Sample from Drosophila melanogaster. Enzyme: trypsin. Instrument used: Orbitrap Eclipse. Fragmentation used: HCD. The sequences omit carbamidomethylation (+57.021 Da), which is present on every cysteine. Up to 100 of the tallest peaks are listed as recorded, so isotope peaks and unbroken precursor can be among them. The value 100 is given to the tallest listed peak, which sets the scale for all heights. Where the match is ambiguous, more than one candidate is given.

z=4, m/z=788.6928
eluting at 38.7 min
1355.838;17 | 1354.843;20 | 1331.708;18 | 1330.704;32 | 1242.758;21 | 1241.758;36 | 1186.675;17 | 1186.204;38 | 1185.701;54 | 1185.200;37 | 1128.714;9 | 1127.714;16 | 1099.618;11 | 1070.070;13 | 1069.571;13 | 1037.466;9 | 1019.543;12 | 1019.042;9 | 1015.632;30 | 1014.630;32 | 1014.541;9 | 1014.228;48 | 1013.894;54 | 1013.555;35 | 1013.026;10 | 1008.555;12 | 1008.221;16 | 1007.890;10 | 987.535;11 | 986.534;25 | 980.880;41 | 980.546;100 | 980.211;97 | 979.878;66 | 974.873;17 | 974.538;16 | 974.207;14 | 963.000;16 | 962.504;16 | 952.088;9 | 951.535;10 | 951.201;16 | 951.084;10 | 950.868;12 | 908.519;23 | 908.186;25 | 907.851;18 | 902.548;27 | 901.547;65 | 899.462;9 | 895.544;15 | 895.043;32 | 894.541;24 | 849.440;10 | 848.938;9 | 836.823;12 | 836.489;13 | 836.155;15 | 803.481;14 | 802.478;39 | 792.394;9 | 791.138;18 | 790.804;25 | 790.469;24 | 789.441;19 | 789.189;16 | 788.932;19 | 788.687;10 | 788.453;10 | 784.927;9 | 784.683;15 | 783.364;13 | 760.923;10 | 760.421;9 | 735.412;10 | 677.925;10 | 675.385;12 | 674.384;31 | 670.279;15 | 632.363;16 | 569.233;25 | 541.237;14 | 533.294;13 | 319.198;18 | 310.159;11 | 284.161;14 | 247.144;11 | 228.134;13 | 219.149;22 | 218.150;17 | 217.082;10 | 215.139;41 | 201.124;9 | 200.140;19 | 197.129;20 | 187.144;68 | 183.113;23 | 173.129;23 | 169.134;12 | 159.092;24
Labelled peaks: 218.150 [y2+], 319.198 [y3+], 674.384 [y6+], 802.478 [y7+], 901.547 [y8+], 1014.630 [y9+], 1127.714 [y10+], 1241.758 [y11+], 1354.843 [y12+], 677.925 [y12++], 894.541 [y16++], 951.084 [y17++], 1185.200 [y21++], 790.469 [y21+++], 836.155 [y22+++], 907.851 [y24+++], 950.868 [y25+++], 979.878 [y26+++], 1013.555 [y27+++], 760.421 [y27++++], 215.139 [b2+], 783.364 [b7+], 899.462 [b16++], 1013.026 [b18++], 1069.571 [b19++], 200.140 [y2-H2O+], 201.124 [y2-NH3+], 197.129 [b2-H2O+], 284.161 [b3-H2O+], 187.144 [a2+], 217.082 [SE internal], 228.134 [LN internal], 675.385 [y6+ M+1], 790.804 [y21+++ M+1], 791.138 [y21+++ M+2], 803.481 [y7+ M+1], 836.489 [y22+++ M+1], 836.823 [y22+++ M+2], 895.043 [y16++ M+1], 895.544 [y16++ M+2], 902.548 [y8+ M+1], 908.186 [y24+++ M+1], 908.519 [y24+++ M+2], 951.201 [y25+++ M+1], 951.535 [y25+++ M+2], 980.211 [y26+++ M+1], 980.546 [y26+++ M+2], 980.880 [y26+++ M+3], 1013.894 [y27+++ M+1], 1014.228 [y27+++ M+2], 1015.632 [y9+ M+1], 1070.070 [b19++ M+1], 1128.714 [y10+ M+1], 1185.701 [y21++ M+1], 1186.204 [y21++ M+2], 1242.758 [y11+ M+1], 1355.838 [y12+ M+1]
Peptide candidates:
- LTSESQHPQDKISFAKLNLIVKNQLTAK (secure, 99%)
Modified residues: none
Molecular formula: C140H235N39O43
Calculated monoisotopic mass: 3150.7401 Da
Share of listed intensity explained: 71%
Cleavages seen: 17 of 27
Source protein: Apolipophorins (apolpp, Q9V496)
Protein positions: 1401-1428
Taxon: Drosophila melanogaster
Neutral mass: 3150.742 Da
Order taken from the database: S5-Q6, P8-K11, S13-K16, N23-L25, A27-K28